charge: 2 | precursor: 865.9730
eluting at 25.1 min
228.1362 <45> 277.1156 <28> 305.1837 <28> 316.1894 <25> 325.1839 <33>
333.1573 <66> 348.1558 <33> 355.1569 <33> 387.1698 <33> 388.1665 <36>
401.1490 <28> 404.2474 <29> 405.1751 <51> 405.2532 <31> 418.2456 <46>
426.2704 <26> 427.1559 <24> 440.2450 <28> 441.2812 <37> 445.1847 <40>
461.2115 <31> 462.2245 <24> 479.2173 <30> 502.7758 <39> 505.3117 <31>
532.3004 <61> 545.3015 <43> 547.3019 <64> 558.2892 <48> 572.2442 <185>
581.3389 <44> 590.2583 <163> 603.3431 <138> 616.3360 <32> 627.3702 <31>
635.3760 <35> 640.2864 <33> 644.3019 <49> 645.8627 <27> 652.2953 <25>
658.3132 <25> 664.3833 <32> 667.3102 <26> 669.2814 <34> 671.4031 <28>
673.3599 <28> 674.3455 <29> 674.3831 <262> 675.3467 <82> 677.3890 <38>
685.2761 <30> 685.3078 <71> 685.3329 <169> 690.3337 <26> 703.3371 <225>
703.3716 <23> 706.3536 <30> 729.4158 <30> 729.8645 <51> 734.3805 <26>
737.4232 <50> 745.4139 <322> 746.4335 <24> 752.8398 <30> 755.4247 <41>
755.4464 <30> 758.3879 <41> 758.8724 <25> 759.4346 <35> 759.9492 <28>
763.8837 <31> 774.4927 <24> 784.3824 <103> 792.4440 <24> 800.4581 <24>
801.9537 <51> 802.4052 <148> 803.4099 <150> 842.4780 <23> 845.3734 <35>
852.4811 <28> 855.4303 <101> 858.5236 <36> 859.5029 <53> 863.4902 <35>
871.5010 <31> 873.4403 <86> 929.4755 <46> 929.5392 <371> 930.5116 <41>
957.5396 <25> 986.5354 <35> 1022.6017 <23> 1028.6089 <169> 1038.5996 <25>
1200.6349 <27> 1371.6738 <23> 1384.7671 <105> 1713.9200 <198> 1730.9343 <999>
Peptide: EQFGQLVALAAAQVTGK
How sure: 99%
Chemical formula: C77H127N21O24; Error: -2.8 ppm; Share of listed intensity explained: 58%; Bonds covered: 13 of 16; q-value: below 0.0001; Residues whose order the peaks leave open: E1-Q2, T15-K17
Annotation: y3 at 305.1837, b3-H2O at 387.1698, y4 at 404.2474, b3 at 405.1751, QFGQ internal at 461.2115, y5 at 532.3004, b5-H2O at 572.2442, b5 at 590.2583, y6 at 603.3431, y13 2+ at 635.3760, y7 at 674.3831, a6 at 675.3467, b6-H2O at 685.3329, b6 at 703.3371, y15 2+ at 737.4232, y8 at 745.4139, y16-H2O 2+ at 792.4440, b7 at 802.4052, b7 iso1 at 803.4099, b8-H2O at 855.4303, b8 at 873.4403, y10 at 929.5392, b9 at 986.5354, y11 at 1028.6089, prec at 1730.9343

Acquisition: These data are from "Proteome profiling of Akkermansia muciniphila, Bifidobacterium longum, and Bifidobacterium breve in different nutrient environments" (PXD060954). Species sampled: Akkermansia muciniphila ATCC BAA-835. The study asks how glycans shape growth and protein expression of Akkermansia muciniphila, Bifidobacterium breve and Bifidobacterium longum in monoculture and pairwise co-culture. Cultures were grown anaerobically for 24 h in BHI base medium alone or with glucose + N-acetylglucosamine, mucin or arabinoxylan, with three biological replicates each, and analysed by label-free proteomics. The sample: strain: ATCC BAA-835; treatment: monoculture; medium: BHI base medium; material: cell pellet; time: 24 h. Proteins were proteolysed with trypsin. MS/MS acquired on timsTOF Pro.